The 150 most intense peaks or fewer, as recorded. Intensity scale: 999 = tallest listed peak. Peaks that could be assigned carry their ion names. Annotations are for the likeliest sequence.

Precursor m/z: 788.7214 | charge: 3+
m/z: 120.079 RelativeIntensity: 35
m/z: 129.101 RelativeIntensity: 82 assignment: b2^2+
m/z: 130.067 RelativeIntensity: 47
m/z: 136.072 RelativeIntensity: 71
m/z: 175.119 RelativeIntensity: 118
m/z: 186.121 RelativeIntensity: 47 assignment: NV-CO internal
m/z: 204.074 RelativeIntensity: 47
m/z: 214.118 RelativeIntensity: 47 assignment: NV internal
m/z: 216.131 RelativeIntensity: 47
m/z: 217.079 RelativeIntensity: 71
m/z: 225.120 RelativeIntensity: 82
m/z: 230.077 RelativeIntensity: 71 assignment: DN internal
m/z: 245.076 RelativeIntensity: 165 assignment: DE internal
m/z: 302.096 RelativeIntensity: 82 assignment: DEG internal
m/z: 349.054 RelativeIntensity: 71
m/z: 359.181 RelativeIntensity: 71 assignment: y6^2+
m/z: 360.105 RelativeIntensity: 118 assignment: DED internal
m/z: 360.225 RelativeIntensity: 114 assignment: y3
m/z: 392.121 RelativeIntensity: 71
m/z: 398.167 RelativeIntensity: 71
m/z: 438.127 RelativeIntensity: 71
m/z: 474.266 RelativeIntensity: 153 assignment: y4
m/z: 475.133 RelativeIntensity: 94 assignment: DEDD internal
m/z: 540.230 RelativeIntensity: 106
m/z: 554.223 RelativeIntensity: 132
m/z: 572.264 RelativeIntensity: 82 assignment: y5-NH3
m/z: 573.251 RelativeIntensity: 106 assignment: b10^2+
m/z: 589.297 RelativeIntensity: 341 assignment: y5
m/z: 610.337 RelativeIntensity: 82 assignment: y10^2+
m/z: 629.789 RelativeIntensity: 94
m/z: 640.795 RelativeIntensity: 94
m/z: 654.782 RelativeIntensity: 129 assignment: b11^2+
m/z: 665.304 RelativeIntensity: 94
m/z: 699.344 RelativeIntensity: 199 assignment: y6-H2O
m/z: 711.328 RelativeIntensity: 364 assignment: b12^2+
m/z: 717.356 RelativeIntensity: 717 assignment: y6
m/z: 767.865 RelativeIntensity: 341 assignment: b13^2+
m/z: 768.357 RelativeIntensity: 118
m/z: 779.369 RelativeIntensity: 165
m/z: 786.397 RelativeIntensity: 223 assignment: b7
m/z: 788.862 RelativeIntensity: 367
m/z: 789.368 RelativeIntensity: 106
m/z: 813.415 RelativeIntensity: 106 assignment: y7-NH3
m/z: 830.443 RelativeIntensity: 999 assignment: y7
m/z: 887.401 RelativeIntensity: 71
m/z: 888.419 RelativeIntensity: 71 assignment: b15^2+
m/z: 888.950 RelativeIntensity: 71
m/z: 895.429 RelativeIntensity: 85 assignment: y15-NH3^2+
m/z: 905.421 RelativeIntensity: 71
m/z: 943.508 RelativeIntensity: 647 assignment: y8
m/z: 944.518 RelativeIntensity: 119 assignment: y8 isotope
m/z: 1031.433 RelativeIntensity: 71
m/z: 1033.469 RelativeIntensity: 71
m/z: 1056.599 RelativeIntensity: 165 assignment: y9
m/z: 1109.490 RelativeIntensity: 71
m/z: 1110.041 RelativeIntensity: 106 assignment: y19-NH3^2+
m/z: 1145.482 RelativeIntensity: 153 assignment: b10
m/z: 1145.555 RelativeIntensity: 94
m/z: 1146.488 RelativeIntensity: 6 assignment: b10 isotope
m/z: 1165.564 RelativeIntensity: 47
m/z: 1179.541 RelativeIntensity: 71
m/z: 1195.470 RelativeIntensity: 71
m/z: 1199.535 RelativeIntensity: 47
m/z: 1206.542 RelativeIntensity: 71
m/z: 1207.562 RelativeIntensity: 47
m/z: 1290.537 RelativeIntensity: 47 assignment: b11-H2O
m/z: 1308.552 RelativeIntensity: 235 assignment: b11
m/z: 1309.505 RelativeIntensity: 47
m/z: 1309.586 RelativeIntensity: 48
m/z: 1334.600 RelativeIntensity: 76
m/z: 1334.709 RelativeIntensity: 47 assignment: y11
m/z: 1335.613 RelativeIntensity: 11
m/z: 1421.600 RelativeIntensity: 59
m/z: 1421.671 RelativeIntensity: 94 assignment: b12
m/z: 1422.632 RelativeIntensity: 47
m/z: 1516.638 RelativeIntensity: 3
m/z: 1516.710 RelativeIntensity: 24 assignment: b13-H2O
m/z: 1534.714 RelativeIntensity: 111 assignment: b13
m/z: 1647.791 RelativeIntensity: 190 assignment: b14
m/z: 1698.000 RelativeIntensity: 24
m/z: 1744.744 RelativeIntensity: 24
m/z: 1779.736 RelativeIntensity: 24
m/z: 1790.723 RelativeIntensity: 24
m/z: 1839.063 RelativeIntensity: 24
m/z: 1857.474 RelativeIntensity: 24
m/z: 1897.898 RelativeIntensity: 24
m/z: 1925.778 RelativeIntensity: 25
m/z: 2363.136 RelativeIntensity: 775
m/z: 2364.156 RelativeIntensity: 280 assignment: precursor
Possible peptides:
  KKDEGLDEDDYLLLQDNNVK, high, 99%
Mods: none
Error: -2.9 ppm

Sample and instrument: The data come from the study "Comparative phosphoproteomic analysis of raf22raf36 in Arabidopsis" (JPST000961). The biological source of the sample is Arabidopsis thaliana. The proteins underwent trypsin digestion. Measurements were performed with TripleTOF 5600 as the instrument.